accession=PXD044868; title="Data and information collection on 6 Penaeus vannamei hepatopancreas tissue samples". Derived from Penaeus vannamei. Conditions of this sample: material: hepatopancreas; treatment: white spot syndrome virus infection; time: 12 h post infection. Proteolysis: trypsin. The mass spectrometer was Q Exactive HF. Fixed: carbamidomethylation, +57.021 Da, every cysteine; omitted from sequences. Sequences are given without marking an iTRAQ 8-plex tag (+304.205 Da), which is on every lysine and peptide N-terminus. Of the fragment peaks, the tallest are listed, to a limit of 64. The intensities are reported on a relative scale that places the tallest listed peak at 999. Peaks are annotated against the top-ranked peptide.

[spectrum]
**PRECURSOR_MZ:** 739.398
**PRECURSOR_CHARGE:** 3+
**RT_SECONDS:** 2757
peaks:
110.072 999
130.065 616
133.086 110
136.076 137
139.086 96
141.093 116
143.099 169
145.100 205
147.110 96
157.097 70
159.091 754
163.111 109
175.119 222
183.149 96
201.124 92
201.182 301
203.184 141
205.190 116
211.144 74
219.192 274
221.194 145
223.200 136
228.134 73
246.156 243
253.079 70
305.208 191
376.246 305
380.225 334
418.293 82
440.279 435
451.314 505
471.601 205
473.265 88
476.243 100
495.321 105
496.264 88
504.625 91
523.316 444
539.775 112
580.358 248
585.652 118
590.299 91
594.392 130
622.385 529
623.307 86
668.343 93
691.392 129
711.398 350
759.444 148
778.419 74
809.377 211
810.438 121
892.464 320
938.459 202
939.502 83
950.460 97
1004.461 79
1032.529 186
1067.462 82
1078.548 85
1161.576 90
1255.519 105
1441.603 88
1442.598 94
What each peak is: y1 +K at 451.314, y2 +E at 580.358, y3 +M at 711.398, b4 at 691.392, b5 +S at 778.419, b6 +N at 892.464, b7 +W at 1078.548, b8-H2O at 1161.576, int(VGA) at 228.134, immonium W at 159.091
Shortlist:
1. GTLDSNWTVGAVMEK (confident)
PTMs: only the fixed ones | Explained intensity: 21% | Bonds covered: 7 of 14 | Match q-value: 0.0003 | Taxon: Penaeus vannamei | Order not shown by the fragments: G1-D4, T8-V12